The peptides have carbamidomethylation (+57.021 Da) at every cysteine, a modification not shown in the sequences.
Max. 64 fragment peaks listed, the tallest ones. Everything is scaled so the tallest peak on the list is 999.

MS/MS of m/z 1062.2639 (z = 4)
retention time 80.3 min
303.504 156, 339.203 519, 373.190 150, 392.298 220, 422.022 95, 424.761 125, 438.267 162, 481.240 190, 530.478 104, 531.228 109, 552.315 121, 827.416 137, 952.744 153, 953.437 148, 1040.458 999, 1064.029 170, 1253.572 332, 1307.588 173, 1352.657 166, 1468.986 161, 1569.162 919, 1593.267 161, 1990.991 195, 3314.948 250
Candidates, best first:
1. CLVEQIDKIDETYQLNSMFDLPLQVNVSSEQQGYNK | 0.60
Observed mass: 4245.026 Da
Labelled peaks: 339.203 is PLQ internal; 373.190 is b3; 481.240 is y4; 552.315 is PLQVN internal; 953.437 is y8; 1040.458 is y9; 1253.572 is y11; 1352.657 is y12

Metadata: Species sampled: Schistosoma mansoni. Sample conditions: material: esophageal fragment; time: adult, 45 days after mouse infection. Proteins were digested with trypsin.